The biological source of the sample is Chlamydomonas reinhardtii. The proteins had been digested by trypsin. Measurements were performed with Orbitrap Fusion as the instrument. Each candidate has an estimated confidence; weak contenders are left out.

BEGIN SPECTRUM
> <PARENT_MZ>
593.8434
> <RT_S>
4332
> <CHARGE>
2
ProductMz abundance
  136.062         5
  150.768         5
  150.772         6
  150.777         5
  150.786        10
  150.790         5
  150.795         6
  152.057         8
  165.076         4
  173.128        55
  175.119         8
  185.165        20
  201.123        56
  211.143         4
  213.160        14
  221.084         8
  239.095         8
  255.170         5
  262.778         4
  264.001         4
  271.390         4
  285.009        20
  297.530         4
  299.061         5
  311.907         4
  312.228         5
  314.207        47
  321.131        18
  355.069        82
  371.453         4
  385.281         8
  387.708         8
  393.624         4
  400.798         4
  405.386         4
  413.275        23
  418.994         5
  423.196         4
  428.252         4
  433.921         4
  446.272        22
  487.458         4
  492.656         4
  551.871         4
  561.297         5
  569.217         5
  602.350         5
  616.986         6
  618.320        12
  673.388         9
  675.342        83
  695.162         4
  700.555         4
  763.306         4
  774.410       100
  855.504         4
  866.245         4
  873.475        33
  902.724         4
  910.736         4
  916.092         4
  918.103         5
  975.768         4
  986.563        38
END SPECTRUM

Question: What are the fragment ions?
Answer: 175.12: y1, 446.27: y4, 561.30: y5, 618.32: y6, 675.34: y7, 774.41: y8, 387.71: y8(2+), 873.48: y9, 986.56: y10, 201.12: b2, 314.21: b3, 413.28: b4, 173.13: a2, 385.28: a4, 185.17: int(VL-CO), 213.16: int(VL), 312.23: int(VLV)

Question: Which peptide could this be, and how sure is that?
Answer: {"TVLVVGGDALSR": "99%"}

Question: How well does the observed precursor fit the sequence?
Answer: theoretical_mz=593.8431; error=+0.4 ppm.